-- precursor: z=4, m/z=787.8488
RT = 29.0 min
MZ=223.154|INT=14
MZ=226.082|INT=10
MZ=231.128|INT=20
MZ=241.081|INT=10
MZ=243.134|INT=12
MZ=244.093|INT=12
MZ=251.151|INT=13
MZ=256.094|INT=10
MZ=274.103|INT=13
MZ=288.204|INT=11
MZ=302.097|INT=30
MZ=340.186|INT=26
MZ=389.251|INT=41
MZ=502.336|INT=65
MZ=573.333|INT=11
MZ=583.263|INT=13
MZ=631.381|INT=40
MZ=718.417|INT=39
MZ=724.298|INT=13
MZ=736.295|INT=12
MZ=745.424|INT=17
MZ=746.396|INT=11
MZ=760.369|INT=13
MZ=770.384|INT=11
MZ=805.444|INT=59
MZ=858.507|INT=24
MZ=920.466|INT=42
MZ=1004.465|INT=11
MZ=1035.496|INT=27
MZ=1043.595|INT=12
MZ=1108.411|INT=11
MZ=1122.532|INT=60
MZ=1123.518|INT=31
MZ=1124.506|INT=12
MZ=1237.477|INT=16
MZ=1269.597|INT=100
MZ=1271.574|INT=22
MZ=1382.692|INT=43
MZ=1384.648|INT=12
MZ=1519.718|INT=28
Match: DGEPIENEEEDDEKHIFSDDSSELTIR [secure]
Mods: none
Mass error: +0.7 ppm
Share of listed intensity explained: 73%
Backbone bonds with an ion: 13 of 26
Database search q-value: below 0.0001
From protein: Neural cell adhesion molecule 1 (Ncam1, P13595)
Location: 250-276
Taxon: Mus musculus
Measured neutral mass: 3147.366 Da
Fragment ions: y2 +IR at 288.204; y3 +T at 389.251; y4 +L at 502.336; y5 +E at 631.381; y6 +S at 718.417; y7 +S at 805.444; y8 +D at 920.466; y9 +D at 1035.496; y10 +S at 1122.532; y11 +F at 1269.597; y12 +I at 1382.692; y13 +H at 1519.718; y13^2 at 760.369; b3 +DGE at 302.097; y19-17^2 at 1124.506; a3 at 274.103; HI-28 internal at 223.154; EN-18 internal at 226.082; IE internal at 243.134; EN internal at 244.093; HI internal at 251.151; EPI internal at 340.186

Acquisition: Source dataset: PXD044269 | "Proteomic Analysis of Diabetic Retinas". Sample species: Mus musculus. Proteolysis was carried out with trypsin. Fragmentation by HCD; spectra measured on LTQ Orbitrap Velos.